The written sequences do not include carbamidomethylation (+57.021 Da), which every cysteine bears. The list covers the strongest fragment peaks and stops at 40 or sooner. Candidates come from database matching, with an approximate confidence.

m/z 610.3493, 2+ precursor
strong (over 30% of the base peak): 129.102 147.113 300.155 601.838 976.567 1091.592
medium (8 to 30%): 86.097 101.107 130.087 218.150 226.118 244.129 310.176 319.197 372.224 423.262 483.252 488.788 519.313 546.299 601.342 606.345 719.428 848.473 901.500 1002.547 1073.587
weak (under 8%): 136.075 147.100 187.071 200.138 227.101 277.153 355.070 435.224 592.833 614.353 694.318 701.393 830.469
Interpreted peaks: imm L/I = 86.097 | a1 = 101.107 | y1-H2O = 129.102 | y1-NH3 = 130.087 | y1 = 147.113 | y2-H2O = 200.138 | y2 = 218.150 | b2-H2O = 226.118 | b2-NH3 = 227.101 | b2 = 244.129 | y3 = 319.197 | b3 = 372.224 | b4-H2O = 483.252 | y9^2+ = 488.788 | y5 = 519.313 | y10^2+ = 546.299 | precursor-H2O^2+ = 601.342 | precursor-NH3^2+ = 601.838 | y6 = 606.345 | b5 = 614.353 | y7 = 719.428 | y8-H2O = 830.469 | y8 = 848.473 | b8 = 901.500 | y9 = 976.567 | b9 = 1002.547 | b10 = 1073.587 | y10 = 1091.592
Peptide call: KDKELSSLTAK
Match confidence: 0.99
Formula: C52H94N14O19 | Calculated monoisotopic mass: 1218.6820 Da | Precursor mass error: +1.7 ppm | Bond coverage: 9 of 10 | Observed mass: 1218.684 Da

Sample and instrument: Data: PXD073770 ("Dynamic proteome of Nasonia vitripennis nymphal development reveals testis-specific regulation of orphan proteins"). The sample was sourced from Nasonia vitripennis. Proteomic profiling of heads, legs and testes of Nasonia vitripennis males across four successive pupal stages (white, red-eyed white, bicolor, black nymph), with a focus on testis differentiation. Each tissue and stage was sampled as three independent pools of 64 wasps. Enzymatic digestion was performed using trypsin. For these measurements the instrument was Q Exactive HF.